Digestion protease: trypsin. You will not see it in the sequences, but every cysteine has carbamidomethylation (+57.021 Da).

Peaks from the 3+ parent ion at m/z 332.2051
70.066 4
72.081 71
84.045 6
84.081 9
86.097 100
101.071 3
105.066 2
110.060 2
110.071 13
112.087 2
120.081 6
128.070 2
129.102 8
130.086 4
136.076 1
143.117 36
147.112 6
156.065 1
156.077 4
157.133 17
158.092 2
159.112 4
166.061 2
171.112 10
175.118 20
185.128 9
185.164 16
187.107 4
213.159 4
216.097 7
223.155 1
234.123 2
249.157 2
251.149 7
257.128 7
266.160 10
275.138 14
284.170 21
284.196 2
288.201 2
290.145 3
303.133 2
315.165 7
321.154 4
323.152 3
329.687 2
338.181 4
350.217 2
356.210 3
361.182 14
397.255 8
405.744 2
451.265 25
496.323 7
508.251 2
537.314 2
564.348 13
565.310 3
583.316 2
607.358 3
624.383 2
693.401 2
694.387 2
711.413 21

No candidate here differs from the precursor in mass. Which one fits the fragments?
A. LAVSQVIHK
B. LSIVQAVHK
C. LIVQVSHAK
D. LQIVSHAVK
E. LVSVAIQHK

LAVSQVIHK, option A. Totals of matched b and y ions: 10 for A, 2 for B, 1 for C, 2 for D and 3 for E.

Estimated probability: 0.99
Assignments:
86.097 → imm L/I
72.081 → imm V
143.117 → internal AV-CO
711.413 → y(6)
284.170 → y(2)
157.133 → a(2)
185.164 → internal VI-CO
110.071 → imm H
266.160 → y(2)-H2O
171.112 → internal AV
84.081 → imm K-NH3
185.128 → b(2)
129.102 → y(1)-H2O
397.255 → y(3)
216.097 → internal SQ
251.149 → internal IH
315.165 → internal VSQ
496.323 → y(4)
84.045 → imm Q-NH3
147.112 → y(1)
159.112 → internal VS-CO
130.086 → y(1)-NH3
187.107 → internal VS
213.159 → internal VI
101.071 → imm Q
356.210 → y(6)^2+
607.358 → y(5)-NH3
624.383 → y(5)
694.387 → y(6)-NH3
405.744 → y(7)^2+
350.217 → internal VIH
284.196 → b(3)
693.401 → y(6)-H2O
223.155 → internal IH-CO